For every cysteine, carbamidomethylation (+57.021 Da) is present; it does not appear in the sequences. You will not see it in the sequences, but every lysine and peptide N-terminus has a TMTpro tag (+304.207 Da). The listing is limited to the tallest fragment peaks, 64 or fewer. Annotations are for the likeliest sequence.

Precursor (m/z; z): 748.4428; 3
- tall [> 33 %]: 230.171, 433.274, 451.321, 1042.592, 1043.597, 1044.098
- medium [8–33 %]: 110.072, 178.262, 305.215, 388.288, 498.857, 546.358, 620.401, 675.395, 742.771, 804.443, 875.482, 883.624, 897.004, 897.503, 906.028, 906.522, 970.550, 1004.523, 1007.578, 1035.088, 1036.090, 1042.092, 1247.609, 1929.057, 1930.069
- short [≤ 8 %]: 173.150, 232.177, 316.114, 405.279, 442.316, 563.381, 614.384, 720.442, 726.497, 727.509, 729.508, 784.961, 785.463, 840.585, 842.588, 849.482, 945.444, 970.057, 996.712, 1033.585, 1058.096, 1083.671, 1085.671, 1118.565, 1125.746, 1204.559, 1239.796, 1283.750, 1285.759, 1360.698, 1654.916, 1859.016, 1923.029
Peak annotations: y1 +K = 451.32, y2 +K = 883.62, y2^2 = 442.32, y3 +L = 996.71, y3^2 = 498.86, y4 +E = 1125.75, y4^2 = 563.38, y5 +N = 1239.80, y5^2 = 620.40, y7^2 +AE = 720.44, y8^2 +E = 784.96, y9^2 +E = 849.48, y10^2 +L = 906.03, b1 +Q = 433.27, b2 +L = 546.36, b3 +E = 675.40, b4 +E = 804.44, b5 +A = 875.48, b6 +E = 1004.52, b7 +N = 1118.57, b8 +E = 1247.61, b9 +L = 1360.70, b10^2 +K = 897.00, y10-NH3^2 = 897.50, a1 = 405.28, precursor-NH3^3 = 742.77, whole tag = 305.22, y8^2+i = 785.46, y10^2+i = 906.52
Sequences that fit: {"QLEEAENELKK": 0.99}
PTMs: only the fixed ones
Chemical formula: C80[13C]21H170N18[15N]6O31
Calculated mass: 2242.2990 Da
Share of listed intensity explained: 45%
Cleavages seen: 10 of 10
Organism: Mus musculus
Order not shown by the fragments: none

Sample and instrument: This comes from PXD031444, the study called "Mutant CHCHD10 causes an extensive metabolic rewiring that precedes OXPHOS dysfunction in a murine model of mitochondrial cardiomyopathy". Taxonomy: Mus musculus. Sample details: material: heart. Cleavage enzyme: trypsin. These are HCD spectra acquired on Orbitrap Fusion Lumos.